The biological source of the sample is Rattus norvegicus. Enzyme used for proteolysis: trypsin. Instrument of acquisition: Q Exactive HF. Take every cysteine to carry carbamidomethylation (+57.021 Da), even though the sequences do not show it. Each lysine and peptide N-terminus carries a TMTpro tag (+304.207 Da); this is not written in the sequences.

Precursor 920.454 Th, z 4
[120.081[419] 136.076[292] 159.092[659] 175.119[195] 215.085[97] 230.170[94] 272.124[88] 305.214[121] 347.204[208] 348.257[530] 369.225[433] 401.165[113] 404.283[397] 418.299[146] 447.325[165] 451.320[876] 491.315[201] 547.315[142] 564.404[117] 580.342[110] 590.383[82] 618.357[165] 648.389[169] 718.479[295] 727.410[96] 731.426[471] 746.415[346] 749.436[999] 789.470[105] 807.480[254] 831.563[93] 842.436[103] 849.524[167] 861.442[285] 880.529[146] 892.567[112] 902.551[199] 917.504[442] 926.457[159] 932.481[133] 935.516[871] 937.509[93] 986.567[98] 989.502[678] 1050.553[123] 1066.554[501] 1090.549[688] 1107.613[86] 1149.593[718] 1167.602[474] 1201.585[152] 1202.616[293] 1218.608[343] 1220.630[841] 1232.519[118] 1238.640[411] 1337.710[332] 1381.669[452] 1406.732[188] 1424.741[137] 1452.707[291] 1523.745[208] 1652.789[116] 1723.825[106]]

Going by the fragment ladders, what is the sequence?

With a charge of 4+, the precursor at m/z 920.454 amounts to 3677.787 Da as a neutral molecule.

From the C-terminus, the y series, with water plus one proton (19.018) as its origin:
y1 175.119: +156.101 = R
y3 347.204: +172.085 = a mass that would fit A + T
y5 547.315: +200.111 = a mass that would fit L/I + S, or T + V
y6 618.357: +71.042 = A
y7 746.415: +128.058 = Q
y8 861.442: +115.027 = D
y9 932.481: +71.039 = A
y10 989.502: +57.021 = G
y11 1090.549: +101.047 = T
y12 1218.608: +128.059 = Q
y13 1381.669: +163.061 = Y
y14 1452.707: +71.038 = A
y15 1523.745: +71.038 = A
y16 1652.789: +129.044 = E
y17 1723.825: +71.036 = A
MH+ - last y ion: 1954.97 = residues left unassigned

Start at 1.007 (a proton) and follow the b series from the N-terminus:
b1 418.299: +417.292 = L/I with the terminal +304.21
b3 648.389: +230.090 = a mass that would fit E + T, or M + V
b4 749.436: +101.047 = T
b5 935.516: +186.080 = W
b6 1066.554: +131.038 = M
b7 1167.602: +101.048 = T
b8 1238.640: +71.038 = A
b9 1337.710: +99.070 = V
b10 1424.741: +87.031 = S

Across the two ladders, b 1424.741 to the complement of y 1723.825: 531.24 = residues left unassigned

What the steps support is L[230.090]TWMTAVS[531.24]AEAAYQTGADQA[200.111][172.085]R; they leave the rest open. L stands for leucine or isoleucine, which have the same mass.

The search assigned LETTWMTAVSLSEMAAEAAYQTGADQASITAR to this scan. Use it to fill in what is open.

230.090 = ET (calculated 230.090)
531.24 = LSEMA (calculated 531.236)
200.111 = SI (calculated 200.116)
172.085 = TA (calculated 172.085)
Peptide mass: 3677.788 Da (calculated).

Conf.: firm
Fragment annotation: b4 749.44, b5 935.52, b8-H2O 1220.63, b7-H2O 1149.59, y11 1090.55, y10 989.50, imm W 159.09, b6 1066.55, b7 1167.60, b4-H2O 731.43, y13 1381.67, b5-H2O 917.50, b8 1238.64, y7 746.42, y12 1218.61, b9 1337.71, imm Y 136.08, y14 1452.71, y8 861.44, y3 347.20, y15 1523.75, y1 175.12, b10-H2O 1406.73, b3 648.39, y6 618.36, y12-NH3 1201.59, b1 418.30, y5 547.32, b10 1424.74, y9 932.48, cleaved tag 305.21, y16 1652.79, y17 1723.83, internal-AAE 272.12